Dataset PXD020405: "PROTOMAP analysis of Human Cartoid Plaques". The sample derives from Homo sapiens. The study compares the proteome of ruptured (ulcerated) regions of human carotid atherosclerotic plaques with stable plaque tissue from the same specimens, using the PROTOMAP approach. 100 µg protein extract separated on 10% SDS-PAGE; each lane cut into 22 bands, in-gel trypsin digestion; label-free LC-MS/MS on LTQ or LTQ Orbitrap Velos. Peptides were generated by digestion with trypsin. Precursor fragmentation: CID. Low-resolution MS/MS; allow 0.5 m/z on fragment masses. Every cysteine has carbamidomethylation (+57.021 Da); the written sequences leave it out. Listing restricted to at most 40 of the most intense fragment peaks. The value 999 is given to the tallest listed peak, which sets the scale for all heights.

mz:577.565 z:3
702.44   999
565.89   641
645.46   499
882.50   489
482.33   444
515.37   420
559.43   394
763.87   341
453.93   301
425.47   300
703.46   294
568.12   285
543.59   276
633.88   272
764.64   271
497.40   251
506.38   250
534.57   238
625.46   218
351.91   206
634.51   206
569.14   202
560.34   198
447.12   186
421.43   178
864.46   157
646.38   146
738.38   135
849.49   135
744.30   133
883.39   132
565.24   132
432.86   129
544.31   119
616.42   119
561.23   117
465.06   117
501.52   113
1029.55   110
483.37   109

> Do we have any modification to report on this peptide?
No modifications to list.

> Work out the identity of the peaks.
y5 (702.44), y4 (645.46), b9 (882.50), y3 (482.33), b10++ (515.37), y7++ (453.93), y6++ (425.47), y5 M+1 (703.46), y11++ (633.88), y8++ (497.40), b10-H2O++ (506.38), y5++ (351.91), b9-H2O (864.46), y4 M+1 (646.38), b7 (738.38), y6 (849.49), y13++ (744.30), b9 M+1 (883.39), b9-H2O++ (432.86), b12-H2O++ (616.42), b10 (1029.55), y3 M+1 (483.37)

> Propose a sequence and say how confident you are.
EDGYSDASGFGYCFR (almost certain)